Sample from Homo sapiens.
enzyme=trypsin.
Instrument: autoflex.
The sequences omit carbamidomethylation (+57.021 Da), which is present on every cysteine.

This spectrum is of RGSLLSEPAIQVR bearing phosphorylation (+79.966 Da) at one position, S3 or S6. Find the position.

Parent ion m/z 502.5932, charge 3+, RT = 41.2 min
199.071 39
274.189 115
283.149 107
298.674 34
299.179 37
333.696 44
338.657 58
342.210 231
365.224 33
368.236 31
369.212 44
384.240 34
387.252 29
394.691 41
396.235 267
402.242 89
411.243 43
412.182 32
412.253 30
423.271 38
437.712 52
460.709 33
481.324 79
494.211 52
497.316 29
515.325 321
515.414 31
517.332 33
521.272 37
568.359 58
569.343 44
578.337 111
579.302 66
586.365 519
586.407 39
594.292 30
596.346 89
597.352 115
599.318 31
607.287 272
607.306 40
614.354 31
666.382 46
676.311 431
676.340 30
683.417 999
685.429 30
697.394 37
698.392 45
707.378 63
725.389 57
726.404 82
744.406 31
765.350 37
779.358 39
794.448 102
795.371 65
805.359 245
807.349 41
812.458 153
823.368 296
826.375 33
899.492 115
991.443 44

Position of the modification: S3. Written out: RGS[Phospho]LLSEPAIQVR. Take b4 at 494.211, b5 at 607.306 and y8 at 899.492: this evidence fits S3 and not S6.

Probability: 0.99
What each peak is:
ion	m/z
y2	274.189
b3-98	283.149
b6-98^2+	298.674
y6-17^2+	333.696
b6-18^2+	338.657
y6^2+	342.210
b4-98	396.235
y3	402.242
b7^2+	412.182
int. AIQV	412.253
b8^2+	460.709
b4	494.211
y4-18	497.316
y4	515.325
y5-17	569.343
a5	579.302
y5	586.365
b6-98	596.346
b5	607.306
y6-17	666.382
b6-18	676.311
y6	683.417
b7-98	725.389
y7-18	794.448
a7	795.371
b7-18	805.359
y7	812.458
b7	823.368
y8	899.492
b9	991.443